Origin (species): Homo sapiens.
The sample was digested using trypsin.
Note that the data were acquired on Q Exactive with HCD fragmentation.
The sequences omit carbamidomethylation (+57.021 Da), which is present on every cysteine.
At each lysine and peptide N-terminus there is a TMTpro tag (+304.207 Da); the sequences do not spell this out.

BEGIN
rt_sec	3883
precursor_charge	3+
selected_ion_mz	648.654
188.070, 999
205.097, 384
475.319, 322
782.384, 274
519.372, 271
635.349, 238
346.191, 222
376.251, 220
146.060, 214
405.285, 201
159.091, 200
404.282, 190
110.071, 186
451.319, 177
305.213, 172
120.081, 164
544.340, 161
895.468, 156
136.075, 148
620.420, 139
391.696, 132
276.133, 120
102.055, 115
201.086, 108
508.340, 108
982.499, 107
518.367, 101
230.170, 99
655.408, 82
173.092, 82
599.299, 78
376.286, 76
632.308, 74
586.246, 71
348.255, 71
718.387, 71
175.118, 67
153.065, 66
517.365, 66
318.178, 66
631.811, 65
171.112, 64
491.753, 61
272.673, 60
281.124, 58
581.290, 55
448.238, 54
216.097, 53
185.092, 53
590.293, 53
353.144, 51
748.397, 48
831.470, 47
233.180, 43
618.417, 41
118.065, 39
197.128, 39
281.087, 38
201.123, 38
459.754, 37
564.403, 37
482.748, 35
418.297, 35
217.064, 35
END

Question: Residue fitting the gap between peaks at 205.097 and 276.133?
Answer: Peak-to-peak difference 71.036; matches alanine (A), residue mass 71.037.

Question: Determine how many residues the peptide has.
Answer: Residue count: 15.

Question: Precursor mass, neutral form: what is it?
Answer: Applying (m/z − 1.00728) × 3 yields 1942.940 Da.

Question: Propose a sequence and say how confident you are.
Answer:
1. AVCM[+15.9949]LSNTTAVAEAW - 0.99

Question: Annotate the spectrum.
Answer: imm(E) = 102.055, imm(W) = 159.091, y1 = 205.097, y2 = 276.133, intact tag = 305.213, a1 = 348.255, b1 = 376.251, b2 = 475.319, b3 = 635.349, b4-CH4SO = 718.387, b4 = 782.384, b5-CH4SO = 831.470, b5 = 895.468, b6 = 982.499

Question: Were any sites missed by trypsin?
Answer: No.